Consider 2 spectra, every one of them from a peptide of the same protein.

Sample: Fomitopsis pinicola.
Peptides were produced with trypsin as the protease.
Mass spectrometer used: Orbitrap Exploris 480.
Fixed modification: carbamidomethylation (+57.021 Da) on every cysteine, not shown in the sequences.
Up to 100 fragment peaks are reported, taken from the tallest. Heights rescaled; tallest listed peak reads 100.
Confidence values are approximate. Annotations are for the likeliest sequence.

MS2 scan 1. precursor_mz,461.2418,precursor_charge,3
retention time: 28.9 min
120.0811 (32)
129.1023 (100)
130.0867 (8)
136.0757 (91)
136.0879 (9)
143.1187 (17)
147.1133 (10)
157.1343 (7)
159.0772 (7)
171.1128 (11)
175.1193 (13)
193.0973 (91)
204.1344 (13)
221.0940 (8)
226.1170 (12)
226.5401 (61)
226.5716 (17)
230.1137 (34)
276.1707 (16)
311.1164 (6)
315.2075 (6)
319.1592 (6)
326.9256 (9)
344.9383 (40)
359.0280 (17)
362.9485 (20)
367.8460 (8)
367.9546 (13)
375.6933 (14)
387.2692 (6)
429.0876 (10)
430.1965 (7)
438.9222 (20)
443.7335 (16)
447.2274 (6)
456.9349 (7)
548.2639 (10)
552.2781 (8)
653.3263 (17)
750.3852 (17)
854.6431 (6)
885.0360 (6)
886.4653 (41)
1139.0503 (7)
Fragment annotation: 147.1133 = y1 +K, 204.1344 = y2 +G, 319.1592 = y3 +D, 447.2274 = y4 +Q, 548.2639 = y5 +T, 886.4653 = y8 +PQL, 443.7335 = y8²⁺, 221.0940 = b2 +GY, 129.1023 = y1-H2O, 130.0867 = y1-NH3, 430.1965 = y4-NH3, 193.0973 = a2, 120.0811 = imm(F), 136.0757 = imm(Y)
Possible sequences:
* GYFKPQLTQDGK (prob. 99%)

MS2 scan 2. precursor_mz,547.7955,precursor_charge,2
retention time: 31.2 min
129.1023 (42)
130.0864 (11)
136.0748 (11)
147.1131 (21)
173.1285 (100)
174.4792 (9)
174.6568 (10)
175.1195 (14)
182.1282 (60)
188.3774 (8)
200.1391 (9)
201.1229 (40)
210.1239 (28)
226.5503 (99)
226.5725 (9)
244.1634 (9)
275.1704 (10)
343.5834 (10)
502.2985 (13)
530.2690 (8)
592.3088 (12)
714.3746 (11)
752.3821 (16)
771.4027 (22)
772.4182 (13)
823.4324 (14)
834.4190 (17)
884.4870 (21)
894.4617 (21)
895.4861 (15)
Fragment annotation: 147.1131 = y1 +K, 275.1704 = y2 +Q, 502.2985 = y4 +NL, 752.3821 = y6 +SY, 823.4324 = y7 +A, 894.4617 = y8 +A, 201.1229 = b2 +SL, 129.1023 = y1-H2O, 130.0864 = y1-NH3, 173.1285 = a2, 244.1634 = a3, 136.0748 = imm(Y)
Possible sequences:
* SLAASYNLQK (prob. 99%)

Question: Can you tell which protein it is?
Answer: valine--tRNA ligase (FOMPIDRAFT_1153714, S8DM94, Fomitopsis schrenkii).

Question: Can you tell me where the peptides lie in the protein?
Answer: GYFKPQLTQDGK (22-33), SLAASYNLQK (820-829).

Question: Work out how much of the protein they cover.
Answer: 2% (22 of 964 residues).